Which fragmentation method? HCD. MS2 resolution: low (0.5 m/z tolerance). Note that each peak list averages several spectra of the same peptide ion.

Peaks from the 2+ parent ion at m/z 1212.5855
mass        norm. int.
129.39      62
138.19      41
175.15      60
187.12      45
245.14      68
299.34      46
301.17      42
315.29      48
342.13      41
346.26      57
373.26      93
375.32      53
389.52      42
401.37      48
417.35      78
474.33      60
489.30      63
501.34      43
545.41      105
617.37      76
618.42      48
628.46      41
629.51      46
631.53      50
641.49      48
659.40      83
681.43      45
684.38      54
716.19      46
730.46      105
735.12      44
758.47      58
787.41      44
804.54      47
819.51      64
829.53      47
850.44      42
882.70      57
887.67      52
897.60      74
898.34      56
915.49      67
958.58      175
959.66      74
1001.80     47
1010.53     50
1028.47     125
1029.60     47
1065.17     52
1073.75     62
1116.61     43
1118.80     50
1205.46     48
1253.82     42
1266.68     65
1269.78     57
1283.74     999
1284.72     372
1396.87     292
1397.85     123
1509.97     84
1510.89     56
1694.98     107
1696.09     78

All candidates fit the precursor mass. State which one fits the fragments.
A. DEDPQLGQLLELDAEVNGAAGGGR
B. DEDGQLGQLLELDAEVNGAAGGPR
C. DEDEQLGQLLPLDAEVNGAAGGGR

Selected: C, DEDEQLGQLLPLDAEVNGAAGGGR. b and y ions that find a matching peak: 10 for A, 5 for B and 21 for C.

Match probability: 99%
Peak annotations: 175.15 (y1), 245.14 (b2), 342.13 (b3-H2O), 346.26 (y4), 417.35 (y5), 489.30 (b4), 545.41 (y7), 617.37 (b5), 641.49 (y8-H2O), 659.40 (y8), 730.46 (b6), 758.47 (y9), 787.41 (b7), 819.51 (y17(2+)), 887.67 (y10), 897.60 (b8-H2O), 898.34 (b8-NH3), 915.49 (b8), 958.58 (y11), 959.66 (y11+i), 1010.53 (b9-H2O), 1028.47 (b9), 1029.60 (b9+i), 1073.75 (y12), 1266.68 (y14-NH3), 1283.74 (y14), 1284.72 (y14+i), 1396.87 (y15), 1397.85 (y15+i), 1509.97 (y16), 1510.89 (y16+i), 1694.98 (y18), 1696.09 (y18+i)